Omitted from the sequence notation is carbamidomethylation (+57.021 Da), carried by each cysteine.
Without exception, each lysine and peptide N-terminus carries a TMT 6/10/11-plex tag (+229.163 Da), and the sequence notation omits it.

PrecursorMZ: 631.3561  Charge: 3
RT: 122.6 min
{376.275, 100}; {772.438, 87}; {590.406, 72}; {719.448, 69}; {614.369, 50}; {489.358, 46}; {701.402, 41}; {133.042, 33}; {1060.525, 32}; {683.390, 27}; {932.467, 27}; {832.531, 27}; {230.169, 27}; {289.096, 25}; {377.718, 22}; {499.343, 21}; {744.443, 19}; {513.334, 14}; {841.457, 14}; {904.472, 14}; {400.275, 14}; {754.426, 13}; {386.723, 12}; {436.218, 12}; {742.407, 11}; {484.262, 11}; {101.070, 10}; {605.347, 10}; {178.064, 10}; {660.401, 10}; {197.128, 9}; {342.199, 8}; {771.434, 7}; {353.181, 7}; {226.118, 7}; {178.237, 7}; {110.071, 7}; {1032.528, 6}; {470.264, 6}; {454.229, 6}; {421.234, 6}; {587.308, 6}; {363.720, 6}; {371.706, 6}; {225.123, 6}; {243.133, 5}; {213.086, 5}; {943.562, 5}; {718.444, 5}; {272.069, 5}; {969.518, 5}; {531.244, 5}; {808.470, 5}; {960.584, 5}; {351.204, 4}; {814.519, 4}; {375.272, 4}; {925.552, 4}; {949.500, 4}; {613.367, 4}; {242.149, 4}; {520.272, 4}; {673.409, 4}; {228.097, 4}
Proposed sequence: GLVDSACQLETLK
How sure: very high, 99%
Alternative assignments: n/a
Modified residues: only the fixed ones
Chemical formula: C76[13C]8H144N18[15N]2O26S
Precursor error: -1.4 ppm
Share of listed intensity explained: 74%
Cleavages seen: 11 of 12
Protein: Ribonuclease inhibitor (RNH1, A0ABI7W5Q9)
Protein positions: 231-243
Species: Felis catus
Identified fragments:
{376.275, 100} [y1]; {772.438, 87} [b6]; {590.406, 72} [y3]; {719.448, 69} [y4]; {614.369, 50} [b4]; {489.358, 46} [y2]; {701.402, 41} [b5]; {133.042, 33} [immonium C(cam)]; {1060.525, 32} [b8]; {683.390, 27} [b5-H2O]; {932.467, 27} [b7]; {832.531, 27} [y5]; {230.169, 27} [cleaved tag]; {289.096, 25} [internal CQ]; {377.718, 22} [?]; {499.343, 21} [b3]; {744.443, 19} [a6]; {513.334, 14} [?]; {841.457, 14} [?]; {904.472, 14} [a7]; {400.275, 14} [b2]; {754.426, 13} [b6-H2O]; {386.723, 12} [?]; {436.218, 12} [?]; {742.407, 11} [?]; {484.262, 11} [?]; {101.070, 10} [immonium Q]; {605.347, 10} [?]; {178.064, 10} [?]; {660.401, 10} [?]; {197.128, 9} [?]; {342.199, 8} [?]; {771.434, 7} [?]; {353.181, 7} [?]; {226.118, 7} [?]; {178.237, 7} [?]; {110.071, 7} [?]; {1032.528, 6} [a8]; {470.264, 6} [?]; {454.229, 6} [?]; {421.234, 6} [?]; {587.308, 6} [?]; {363.720, 6} [?]; {371.706, 6} [?]; {225.123, 6} [internal LE-H2O]; {243.133, 5} [internal LE]; {213.086, 5} [?]; {943.562, 5} [y6-NH3]; {718.444, 5} [?]; {272.069, 5} [?]; {969.518, 5} [?]; {531.244, 5} [?]; {808.470, 5} [?]; {960.584, 5} [y6]; {351.204, 4} [?]; {814.519, 4} [y5-H2O]; {375.272, 4} [?]; {925.552, 4} [?]; {949.500, 4} [?]; {613.367, 4} [?]; {242.149, 4} [internal QL]; {520.272, 4} [?]; {673.409, 4} [a5]; {228.097, 4} [?]

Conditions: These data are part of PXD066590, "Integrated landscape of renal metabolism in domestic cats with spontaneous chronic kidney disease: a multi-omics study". Organism: Felis catus. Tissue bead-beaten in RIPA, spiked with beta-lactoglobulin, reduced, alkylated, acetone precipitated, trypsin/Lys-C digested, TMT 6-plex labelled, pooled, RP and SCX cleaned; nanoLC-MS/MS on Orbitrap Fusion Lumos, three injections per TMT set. Sample conditions: material: kidney cortex. Peptides were produced with trypsin as the protease. Acquisition instrument: Orbitrap Fusion Lumos.